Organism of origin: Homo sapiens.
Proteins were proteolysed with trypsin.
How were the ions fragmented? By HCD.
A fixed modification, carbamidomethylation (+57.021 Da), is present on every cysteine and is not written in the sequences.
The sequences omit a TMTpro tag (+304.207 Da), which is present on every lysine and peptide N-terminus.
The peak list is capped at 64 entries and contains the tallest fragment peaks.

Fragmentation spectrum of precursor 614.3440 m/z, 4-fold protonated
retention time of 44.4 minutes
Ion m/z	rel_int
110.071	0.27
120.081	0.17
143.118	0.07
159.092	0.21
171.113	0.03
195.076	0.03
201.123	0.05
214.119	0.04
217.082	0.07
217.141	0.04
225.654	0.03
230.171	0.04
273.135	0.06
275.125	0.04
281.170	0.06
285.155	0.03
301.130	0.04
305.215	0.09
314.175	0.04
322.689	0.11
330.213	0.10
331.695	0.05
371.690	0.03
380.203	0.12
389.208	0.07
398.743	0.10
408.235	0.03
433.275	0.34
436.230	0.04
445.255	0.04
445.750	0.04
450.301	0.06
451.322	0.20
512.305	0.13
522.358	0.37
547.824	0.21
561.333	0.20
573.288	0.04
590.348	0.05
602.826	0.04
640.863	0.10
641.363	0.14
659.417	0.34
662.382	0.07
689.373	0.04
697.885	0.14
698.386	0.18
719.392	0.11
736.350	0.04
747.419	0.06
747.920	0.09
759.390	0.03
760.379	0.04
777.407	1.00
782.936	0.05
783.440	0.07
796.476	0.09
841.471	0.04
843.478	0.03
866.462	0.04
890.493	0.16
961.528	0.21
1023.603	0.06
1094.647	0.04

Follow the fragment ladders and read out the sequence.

At charge 4+, a precursor m/z of 614.3440 gives a neutral mass of 2453.347 Da.

y fragments, read from the C-terminus, starting with one water and one proton (19.018):
y1 451.322: +432.304 = K(+304.21)
y2 522.358: +71.036 = A
y3 659.417: +137.059 = H
y4 796.476: +137.059 = H
y? 1023.603: +227.127 = a gap that could be A + R, or L/I + N, or Q + V
y? 1094.647: +71.044 = A
Final y -> MH+: 1359.71 = a gap (residues unknown)

b ions in order from the N-terminus, measured from a proton (1.007):
b1 433.275: +432.268 = Q with the terminal +304.21
b2 561.333: +128.058 = Q
b3 662.382: +101.049 = T
b4 777.407: +115.025 = D
b5 890.493: +113.086 = L/I
b6 961.528: +71.035 = A

Across the two ladders, b 961.528 to the complement of y 1094.647: 399.19 = a gap (residues unknown)

Result: QQTDLA{399.19}A{227.127}HHAK, incomplete where a mass is shown. L = Leu or Ile.

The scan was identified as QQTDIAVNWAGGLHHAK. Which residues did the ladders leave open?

399.19: VNW, 399.191 by calculation
227.127: GGL, 227.127 by calculation
The whole peptide comes to 2453.342 Da, against 2453.347 measured.

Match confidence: 99%
Explained peaks:
- immonium H, 110.07
- internal AV-CO, 143.12
- immonium W, 159.09
- internal AV, 171.11
- internal VN, 214.12
- internal TD, 217.08
- internal NW-CO, 273.14
- internal HH, 275.13
- internal AVN, 285.16
- internal NW, 301.13
- tag ion, 305.22
- y3^2, 330.21
- y4^2, 398.74
- b1, 433.28
- y1, 451.32
- y7^2, 512.31
- y2, 522.36
- y8^2, 547.82
- b2, 561.33
- y9^2, 640.86
- y9^2 M+1, 641.36
- y3, 659.42
- b3, 662.38
- y10-NH3^2, 689.37
- y10^2, 697.89
- y10^2 M+1, 698.39
- y11^2, 747.42
- y11^2 M+1, 747.92
- b4-H2O, 759.39
- b4-NH3, 760.38
- b4, 777.41
- y12^2, 782.94
- y12^2 M+1, 783.44
- y4, 796.48
- b5, 890.49
- b6, 961.53
- y7, 1023.60
- y8, 1094.65